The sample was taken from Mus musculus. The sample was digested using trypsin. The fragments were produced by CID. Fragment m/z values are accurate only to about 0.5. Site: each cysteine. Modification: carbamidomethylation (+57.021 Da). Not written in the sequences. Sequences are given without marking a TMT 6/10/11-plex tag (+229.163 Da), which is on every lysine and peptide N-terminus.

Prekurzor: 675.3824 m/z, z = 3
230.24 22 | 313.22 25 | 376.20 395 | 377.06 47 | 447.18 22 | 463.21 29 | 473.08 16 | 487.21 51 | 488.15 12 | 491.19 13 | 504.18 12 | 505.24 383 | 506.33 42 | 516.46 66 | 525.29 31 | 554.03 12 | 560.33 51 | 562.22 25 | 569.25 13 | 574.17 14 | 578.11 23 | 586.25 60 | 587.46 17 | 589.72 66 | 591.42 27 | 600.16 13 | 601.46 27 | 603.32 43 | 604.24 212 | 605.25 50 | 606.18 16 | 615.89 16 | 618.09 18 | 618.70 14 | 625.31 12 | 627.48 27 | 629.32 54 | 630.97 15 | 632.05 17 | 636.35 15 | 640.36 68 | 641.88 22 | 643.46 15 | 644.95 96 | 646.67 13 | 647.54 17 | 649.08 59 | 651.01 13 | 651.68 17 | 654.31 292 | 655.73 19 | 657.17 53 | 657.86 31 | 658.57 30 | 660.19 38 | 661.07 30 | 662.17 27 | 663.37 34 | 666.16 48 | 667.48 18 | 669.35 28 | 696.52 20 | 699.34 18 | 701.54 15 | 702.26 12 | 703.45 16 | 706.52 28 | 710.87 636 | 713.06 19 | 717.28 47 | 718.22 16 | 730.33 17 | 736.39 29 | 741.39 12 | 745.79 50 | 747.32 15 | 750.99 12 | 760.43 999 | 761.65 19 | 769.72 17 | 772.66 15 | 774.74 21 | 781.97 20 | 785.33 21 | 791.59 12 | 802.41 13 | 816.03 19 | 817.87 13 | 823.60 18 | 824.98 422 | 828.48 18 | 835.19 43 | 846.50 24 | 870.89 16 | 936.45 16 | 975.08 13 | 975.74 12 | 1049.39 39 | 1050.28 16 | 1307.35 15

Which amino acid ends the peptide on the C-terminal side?
Lysine [K].

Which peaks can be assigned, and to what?
376.20 y1 +K, 505.24 y2 +E, 604.24 y3 +V, 717.28 y4 +I, 846.50 y5 +E, 578.11 b3 +NSF, 835.19 b6 +SGL, 1049.39 b8 +TI, 525.29 b8 2+, 589.72 b9 2+ +E, 654.31 b10 2+ +E, 710.87 b11 2+ +I, 760.43 b12 2+ +V, 824.98 b13 2+ +E, 487.21 y2-H2O, 644.95 b10-H2O 2+, 669.35 precursor-H2O 3+, 377.06 y1 isotope, 488.15 y2-H2O isotope, 506.33 y2 isotope, 605.25 y3 isotope, 718.22 y4 isotope, 1050.28 b8 isotope

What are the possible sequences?
* NSFSGLTIEEIVEK	secure

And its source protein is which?
E3 ubiquitin-protein ligase TTC3 (Ttc3, O88196), residues 1853 to 1866.